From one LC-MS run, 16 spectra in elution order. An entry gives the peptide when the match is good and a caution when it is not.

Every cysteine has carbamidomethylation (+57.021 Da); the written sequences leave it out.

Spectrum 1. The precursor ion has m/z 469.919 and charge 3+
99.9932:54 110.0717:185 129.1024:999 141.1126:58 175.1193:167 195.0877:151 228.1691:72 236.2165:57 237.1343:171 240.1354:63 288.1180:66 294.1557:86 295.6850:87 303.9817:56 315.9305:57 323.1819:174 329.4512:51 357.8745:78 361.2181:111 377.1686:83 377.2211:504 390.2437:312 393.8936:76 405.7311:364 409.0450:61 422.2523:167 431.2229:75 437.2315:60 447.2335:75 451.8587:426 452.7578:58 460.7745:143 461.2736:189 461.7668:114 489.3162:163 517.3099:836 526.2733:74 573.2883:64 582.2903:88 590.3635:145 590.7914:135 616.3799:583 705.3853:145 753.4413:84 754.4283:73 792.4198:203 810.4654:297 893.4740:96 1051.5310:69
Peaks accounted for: 175.1193 (y1 +R), 390.2437 (y3 +SK), 489.3162 (y4 +V), 590.3635 (y5 +T), 295.6850 (y5 2+), 705.3853 (y6 +D), 792.4198 (y7 +S), 893.4740 (y8 +T), 447.2335 (y8 2+), 1051.5310 (y10 +GT), 526.2733 (y10 2+), 590.7914 (y11 2+ +E), 228.1691 (b2 +VK), 582.2903 (y11-NH3 2+), 288.1180 (int. EGT)
Candidates, best first: {"VKEGTTSDTVSKR": "99%"}

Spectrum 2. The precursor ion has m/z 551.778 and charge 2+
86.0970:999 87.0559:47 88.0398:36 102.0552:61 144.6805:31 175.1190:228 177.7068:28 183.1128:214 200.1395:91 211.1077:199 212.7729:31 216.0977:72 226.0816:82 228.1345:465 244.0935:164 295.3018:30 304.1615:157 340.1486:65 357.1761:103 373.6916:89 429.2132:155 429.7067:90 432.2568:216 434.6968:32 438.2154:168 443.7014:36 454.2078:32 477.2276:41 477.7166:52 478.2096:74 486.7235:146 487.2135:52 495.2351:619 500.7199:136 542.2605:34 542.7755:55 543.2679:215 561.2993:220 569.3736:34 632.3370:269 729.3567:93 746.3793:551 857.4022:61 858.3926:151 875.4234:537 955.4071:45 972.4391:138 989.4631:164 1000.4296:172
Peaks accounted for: 175.1190 (y1 +R), 304.1615 (y2 +E), 432.2568 (y3 +K), 561.2993 (y4 +E), 632.3370 (y5 +A), 746.3793 (y6 +N), 373.6916 (y6 2+), 875.4234 (y7 +E), 438.2154 (y7 2+), 989.4631 (y8 +N), 495.2351 (y8 2+), 228.1345 (b2 +LN), 357.1761 (b3 +E), 542.2605 (b5 +NA), 729.3567 (y6-NH3), 858.3926 (y7-NH3), 429.2132 (y7-H2O 2+), 972.4391 (y8-NH3), 486.7235 (y8-NH3 2+), 211.1077 (b2-NH3), 340.1486 (b3-NH3), 200.1395 (a2), 542.7755 (prec-H2O 2+), 543.2679 (prec-NH3 2+), 216.0977 (int. NE-CO), 226.0816 (int. NE-H2O), 244.0935 (int. NE), 86.0970 (immonium L/I), 87.0559 (immonium N), 102.0552 (immonium E)
Candidates, best first: {"LNENAEKER": "99%"}

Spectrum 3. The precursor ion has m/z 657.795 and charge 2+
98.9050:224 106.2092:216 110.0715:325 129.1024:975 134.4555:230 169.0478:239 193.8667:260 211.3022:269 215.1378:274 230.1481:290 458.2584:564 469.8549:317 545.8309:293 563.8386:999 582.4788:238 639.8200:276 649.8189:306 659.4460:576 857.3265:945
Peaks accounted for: 857.3265 (y8), 215.1378 (b2 +LT), 458.2584 (b4 +KD), 110.0715 (immonium H)
Candidates, best first: {"LTKDPADDDHTS": "60%", "something else": "40%"}

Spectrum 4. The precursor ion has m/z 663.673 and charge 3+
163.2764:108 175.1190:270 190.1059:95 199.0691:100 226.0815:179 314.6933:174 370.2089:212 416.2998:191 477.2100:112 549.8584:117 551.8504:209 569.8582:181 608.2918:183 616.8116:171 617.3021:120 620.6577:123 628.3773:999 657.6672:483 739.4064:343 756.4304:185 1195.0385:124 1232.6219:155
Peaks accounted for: 175.1190 (y1 +R), 416.2998 (y3 +IK), 628.3773 (y5 +PD), 314.6933 (y5 2+), 756.4304 (y6 +Q), 1232.6219 (y10), 616.8116 (y10 2+), 620.6577 (y15 3+), 617.3021 (b10 2+), 739.4064 (y6-NH3), 370.2089 (y6-NH3 2+), 226.0815 (b2-H2O), 608.2918 (b10-H2O 2+), 657.6672 (prec-H2O 3+)
Candidates, best first: {"ENQEKKPYTDQPDIKR": "90%"}

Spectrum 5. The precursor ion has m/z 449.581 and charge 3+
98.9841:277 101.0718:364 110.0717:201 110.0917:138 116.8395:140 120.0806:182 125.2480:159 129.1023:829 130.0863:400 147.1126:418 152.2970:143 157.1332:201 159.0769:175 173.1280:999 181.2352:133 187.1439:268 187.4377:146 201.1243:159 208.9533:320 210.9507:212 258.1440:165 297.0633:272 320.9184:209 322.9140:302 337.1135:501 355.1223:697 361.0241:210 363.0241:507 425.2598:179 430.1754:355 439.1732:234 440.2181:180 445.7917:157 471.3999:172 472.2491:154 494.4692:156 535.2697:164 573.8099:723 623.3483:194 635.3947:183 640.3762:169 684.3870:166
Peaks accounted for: 147.1126 (y1 +K), 535.2697 (y5), 573.8099 (y10 2+), 623.3483 (y11 2+ +V), 201.1243 (b2 +TV), 472.2491 (b4 +DR), 129.1023 (y1-H2O), 130.0863 (y1-NH3), 173.1280 (a2), 101.0718 (immonium Q)
Candidates, best first: {"TVDRIVQETSAK": "90%"}

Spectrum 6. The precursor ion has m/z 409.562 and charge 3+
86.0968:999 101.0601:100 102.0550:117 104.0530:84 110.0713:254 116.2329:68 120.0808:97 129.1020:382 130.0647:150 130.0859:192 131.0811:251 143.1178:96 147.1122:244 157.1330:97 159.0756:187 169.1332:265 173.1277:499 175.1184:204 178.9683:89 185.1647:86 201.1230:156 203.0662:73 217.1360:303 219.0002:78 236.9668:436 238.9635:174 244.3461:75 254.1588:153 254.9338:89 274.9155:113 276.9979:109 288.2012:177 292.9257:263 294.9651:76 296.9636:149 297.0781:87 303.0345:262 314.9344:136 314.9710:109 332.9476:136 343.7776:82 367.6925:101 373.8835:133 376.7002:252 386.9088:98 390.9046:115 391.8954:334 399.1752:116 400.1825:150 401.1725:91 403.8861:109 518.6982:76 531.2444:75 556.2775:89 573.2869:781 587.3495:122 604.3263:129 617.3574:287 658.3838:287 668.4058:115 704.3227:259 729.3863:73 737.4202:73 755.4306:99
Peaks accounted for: 147.1122 (y1 +K), 668.4058 (y6), 755.4306 (y7 +S), 729.3863 (b7), 129.1020 (y1-H2O), 130.0859 (y1-NH3), 737.4202 (y7-H2O), 403.8861 (prec-NH3 3+), 86.0968 (immonium L/I), 110.0713 (immonium H)
Candidates, best first: {"KDDLSGIHTLK": "55%", "something else": "45%"}

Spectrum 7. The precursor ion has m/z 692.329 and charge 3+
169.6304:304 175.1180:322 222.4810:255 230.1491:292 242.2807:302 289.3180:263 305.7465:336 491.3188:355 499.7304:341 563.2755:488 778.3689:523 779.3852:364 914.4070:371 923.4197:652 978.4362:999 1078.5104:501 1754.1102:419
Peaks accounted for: 175.1180 (y1 +R), 563.2755 (y5), 778.3689 (y7 +SQ), 978.4362 (y9 +EA), 923.4197 (y16 2+), 230.1491 (b2 +TK), 499.7304 (b8 2+), 914.4070 (y16-H2O 2+)
Candidates, best first: {"TKEMLEHEVEASQTEGTR": "90%"}

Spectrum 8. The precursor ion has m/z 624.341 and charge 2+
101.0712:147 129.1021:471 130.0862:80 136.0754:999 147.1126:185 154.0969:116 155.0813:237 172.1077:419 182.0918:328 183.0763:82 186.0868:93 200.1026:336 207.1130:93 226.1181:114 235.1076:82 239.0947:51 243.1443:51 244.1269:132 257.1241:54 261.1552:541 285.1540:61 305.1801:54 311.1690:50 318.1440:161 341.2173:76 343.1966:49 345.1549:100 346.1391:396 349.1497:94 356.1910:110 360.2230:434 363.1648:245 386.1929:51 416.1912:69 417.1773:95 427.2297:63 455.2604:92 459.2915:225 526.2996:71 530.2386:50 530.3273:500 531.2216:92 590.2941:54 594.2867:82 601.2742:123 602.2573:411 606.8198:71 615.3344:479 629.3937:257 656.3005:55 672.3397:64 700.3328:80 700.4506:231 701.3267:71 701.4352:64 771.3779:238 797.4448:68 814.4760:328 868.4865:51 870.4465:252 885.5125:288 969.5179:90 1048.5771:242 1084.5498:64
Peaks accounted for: 147.1126 (y1 +K), 261.1552 (y2 +N), 360.2230 (y3 +V), 129.1021 (y1-H2O), 130.0862 (y1-NH3), 243.1443 (y2-H2O), 244.1269 (y2-NH3), 343.1966 (y3-NH3), 672.3397 (b6-NH3), 870.4465 (b8-H2O), 969.5179 (b9-H2O), 1084.5498 (b10-NH3), 615.3344 (prec-H2O 2+), 101.0712 (immonium Q)
Candidates, best first: {"KANDLFAQVNK": "65%", "something else": "35%"}

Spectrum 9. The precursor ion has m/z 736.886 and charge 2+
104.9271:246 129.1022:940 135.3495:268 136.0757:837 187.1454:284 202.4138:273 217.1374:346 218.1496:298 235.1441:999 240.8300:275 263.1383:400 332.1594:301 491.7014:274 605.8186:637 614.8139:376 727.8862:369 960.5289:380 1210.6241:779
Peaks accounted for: 218.1496 (y2 +AK), 960.5289 (y9), 1210.6241 (y11 +SY), 605.8186 (y11 2+), 263.1383 (b2 +VY), 129.1022 (y1-H2O), 332.1594 (b3-H2O), 235.1441 (a2), 136.0757 (immonium Y)
Candidates, best first: {"VYSYDGSLKLEAK": "90%"}

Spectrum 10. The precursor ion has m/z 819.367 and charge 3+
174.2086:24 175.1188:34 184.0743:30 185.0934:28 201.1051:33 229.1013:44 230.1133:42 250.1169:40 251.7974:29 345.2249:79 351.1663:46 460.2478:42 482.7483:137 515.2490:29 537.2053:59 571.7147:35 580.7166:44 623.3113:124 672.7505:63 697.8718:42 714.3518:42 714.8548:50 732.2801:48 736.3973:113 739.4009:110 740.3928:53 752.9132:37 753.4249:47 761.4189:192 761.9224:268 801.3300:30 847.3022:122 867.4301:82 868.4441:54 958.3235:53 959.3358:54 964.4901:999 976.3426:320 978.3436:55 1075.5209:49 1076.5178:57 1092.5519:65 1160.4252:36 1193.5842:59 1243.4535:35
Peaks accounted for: -
Candidates, best first: unassigned
A peptide near this m/z would explain some peaks: YGHNEMDEPSTTQPMLYDAVR, charge 3, m/z 818.70; its peaks: 175.1188 (y1), 345.2249 (y3), 460.2478 (y4), 623.3113 (y5), 732.2801 (b6), 736.3973 (y6), 847.3022 (b7), 964.4901 (y8), 976.3426 (b8), 1092.5519 (y9), 1160.4252 (b10)

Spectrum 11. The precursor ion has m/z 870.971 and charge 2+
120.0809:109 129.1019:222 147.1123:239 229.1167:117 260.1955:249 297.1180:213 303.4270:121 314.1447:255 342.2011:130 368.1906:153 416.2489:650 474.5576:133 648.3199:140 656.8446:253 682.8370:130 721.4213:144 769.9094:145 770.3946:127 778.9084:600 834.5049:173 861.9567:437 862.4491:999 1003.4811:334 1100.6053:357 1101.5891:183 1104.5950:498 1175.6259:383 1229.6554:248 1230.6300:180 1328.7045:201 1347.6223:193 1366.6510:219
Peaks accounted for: 147.1123 (y1 +K), 260.1955 (y2 +I), 721.4213 (y6), 834.5049 (y7 +I), 1100.6053 (y9 +HE), 1229.6554 (y10 +E), 1328.7045 (y11 +V), 314.1447 (b3 +QGQ), 648.3199 (b11 2+), 129.1019 (y1-H2O), 769.9094 (y13-NH3 2+), 297.1180 (b3-NH3), 1003.4811 (b9-NH3), 682.8370 (b12-H2O 2+), 861.9567 (prec-H2O 2+), 862.4491 (prec-NH3 2+), 229.1167 (int. VE), 120.0809 (immonium F)
Candidates, best first: {"QGQVVEHEIFQSVIK": "99%"}

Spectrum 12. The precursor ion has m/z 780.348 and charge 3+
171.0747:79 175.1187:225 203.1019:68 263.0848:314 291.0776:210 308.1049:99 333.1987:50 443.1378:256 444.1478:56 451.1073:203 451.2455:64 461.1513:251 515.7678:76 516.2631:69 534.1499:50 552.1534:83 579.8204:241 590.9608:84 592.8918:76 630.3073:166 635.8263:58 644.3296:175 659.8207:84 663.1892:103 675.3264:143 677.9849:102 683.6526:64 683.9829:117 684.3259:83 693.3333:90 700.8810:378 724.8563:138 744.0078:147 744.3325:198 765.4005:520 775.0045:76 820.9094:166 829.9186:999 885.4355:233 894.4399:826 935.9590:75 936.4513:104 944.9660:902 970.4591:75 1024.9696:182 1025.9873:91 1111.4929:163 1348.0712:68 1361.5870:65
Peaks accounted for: -
Candidates, best first: no confident match

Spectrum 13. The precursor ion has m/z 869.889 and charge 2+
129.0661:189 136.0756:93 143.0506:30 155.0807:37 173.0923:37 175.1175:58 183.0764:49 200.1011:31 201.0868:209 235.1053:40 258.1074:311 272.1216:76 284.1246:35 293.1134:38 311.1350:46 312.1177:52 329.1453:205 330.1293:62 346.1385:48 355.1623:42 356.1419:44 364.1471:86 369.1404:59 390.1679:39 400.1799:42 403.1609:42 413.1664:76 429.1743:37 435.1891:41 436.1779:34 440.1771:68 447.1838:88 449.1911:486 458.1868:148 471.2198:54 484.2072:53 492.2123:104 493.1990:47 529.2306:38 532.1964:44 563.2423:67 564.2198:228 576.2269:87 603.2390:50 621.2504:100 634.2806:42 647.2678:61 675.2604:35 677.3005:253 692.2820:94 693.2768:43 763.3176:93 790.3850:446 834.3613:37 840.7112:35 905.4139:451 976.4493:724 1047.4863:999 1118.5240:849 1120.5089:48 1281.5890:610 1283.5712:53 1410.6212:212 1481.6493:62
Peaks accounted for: 175.1175 (y1 +R), 449.1911 (y4 +CGG), 564.2198 (y5 +D), 677.3005 (y6 +I), 790.3850 (y7 +I), 905.4139 (y8 +D), 976.4493 (y9 +A), 1047.4863 (y10 +A), 1118.5240 (y11 +A), 1281.5890 (y12 +Y), 1410.6212 (y13 +E), 1481.6493 (y14 +A), 129.0661 (b2 +GA), 258.1074 (b3 +E), 329.1453 (b4 +A), 458.1868 (b5 +E), 621.2504 (b6 +Y), 692.2820 (b7 +A), 763.3176 (b8 +A), 834.3613 (b9 +A), 311.1350 (b4-H2O), 440.1771 (b5-H2O), 603.2390 (b6-H2O), 173.0923 (int. AE-CO), 183.0764 (int. AE-H2O), 201.0868 (int. AE), 235.1053 (int. YA), 272.1216 (int. AEA), 293.1134 (int. EY), 312.1177 (int. EAE-H2O), 330.1293 (int. EAE), 346.1385 (int. AEY-H2O), 364.1471 (int. AEY), 435.1891 (int. AEYA), 136.0756 (immonium Y)
Candidates, best first: {"GAEAEYAAADIIDCGGR": "99%"}

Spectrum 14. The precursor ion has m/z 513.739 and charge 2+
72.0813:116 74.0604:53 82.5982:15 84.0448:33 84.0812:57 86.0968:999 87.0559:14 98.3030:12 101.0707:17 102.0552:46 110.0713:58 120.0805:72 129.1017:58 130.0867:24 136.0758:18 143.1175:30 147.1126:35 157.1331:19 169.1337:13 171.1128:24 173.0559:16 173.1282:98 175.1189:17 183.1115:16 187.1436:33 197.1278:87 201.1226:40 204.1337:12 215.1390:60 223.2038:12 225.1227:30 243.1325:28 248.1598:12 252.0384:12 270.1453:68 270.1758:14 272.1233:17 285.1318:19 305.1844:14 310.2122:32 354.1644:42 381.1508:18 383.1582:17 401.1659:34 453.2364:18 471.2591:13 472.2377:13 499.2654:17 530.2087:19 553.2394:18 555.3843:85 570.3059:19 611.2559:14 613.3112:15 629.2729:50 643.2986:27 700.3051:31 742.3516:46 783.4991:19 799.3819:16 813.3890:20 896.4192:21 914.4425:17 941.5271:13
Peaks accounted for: -
Candidates, best first: none found

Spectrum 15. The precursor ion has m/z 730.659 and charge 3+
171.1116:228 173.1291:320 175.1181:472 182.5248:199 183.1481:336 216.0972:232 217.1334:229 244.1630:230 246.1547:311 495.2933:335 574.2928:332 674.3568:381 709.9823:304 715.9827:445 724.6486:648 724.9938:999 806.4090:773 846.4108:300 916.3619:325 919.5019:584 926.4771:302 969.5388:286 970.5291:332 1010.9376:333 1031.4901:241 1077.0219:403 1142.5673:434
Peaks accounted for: -
Candidates, best first: no peptide assigned

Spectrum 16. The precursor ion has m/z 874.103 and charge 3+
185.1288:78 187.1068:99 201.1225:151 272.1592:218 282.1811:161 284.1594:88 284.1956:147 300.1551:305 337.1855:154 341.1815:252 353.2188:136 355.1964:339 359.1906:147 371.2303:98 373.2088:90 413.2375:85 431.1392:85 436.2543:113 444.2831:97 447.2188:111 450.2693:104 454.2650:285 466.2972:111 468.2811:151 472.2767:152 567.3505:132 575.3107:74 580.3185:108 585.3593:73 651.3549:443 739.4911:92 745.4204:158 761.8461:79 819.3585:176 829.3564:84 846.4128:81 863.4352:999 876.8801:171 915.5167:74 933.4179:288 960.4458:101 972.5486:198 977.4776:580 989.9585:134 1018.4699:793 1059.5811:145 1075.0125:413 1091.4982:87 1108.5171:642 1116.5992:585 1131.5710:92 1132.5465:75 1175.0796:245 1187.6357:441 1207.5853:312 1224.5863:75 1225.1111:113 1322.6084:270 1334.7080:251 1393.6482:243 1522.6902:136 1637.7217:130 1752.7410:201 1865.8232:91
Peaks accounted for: 580.3185 (y4), 651.3549 (y5 +A), 863.4352 (y7 +PD), 977.4776 (y8 +N), 1108.5171 (y9 +M), 1207.5853 (y10 +V), 1322.6084 (y11 +D), 1393.6482 (y12 +A), 1522.6902 (y13 +E), 761.8461 (y13 2+), 1637.7217 (y14 +D), 819.3585 (y14 2+), 1752.7410 (y15 +D), 876.8801 (y15 2+), 1865.8232 (y16 +L), 933.4179 (y16 2+), 989.9585 (y17 2+ +L), 1018.4699 (y18 2+ +G), 1075.0125 (y19 2+ +L), 1175.0796 (y21 2+ +SL), 272.1592 (b3 +TAV), 359.1906 (b4 +S), 472.2767 (b5 +L), 585.3593 (b6 +L), 846.4128 (y7-NH3), 960.4458 (y8-NH3), 1091.4982 (y9-NH3), 341.1815 (b4-H2O), 454.2650 (b5-H2O), 567.3505 (b6-H2O), 444.2831 (a5), 187.1068 (int. VS), 201.1225 (int. SL), 284.1956 (int. LLG), 371.2303 (int. AVSL), 431.1392 (int. DDEA)
Candidates, best first: {"TAVSLLGLLDDEADVMNPDANYRK": "99%"}

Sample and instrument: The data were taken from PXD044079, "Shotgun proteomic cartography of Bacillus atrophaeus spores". Biological source: Bacillus atrophaeus ATCC 9372. Sample details: strain: ATCC 9372; material: spores; extract: SDS-PAGE single band, trypsin digest. Digestion protease: trypsin. The mass spectrometer was Q Exactive HF.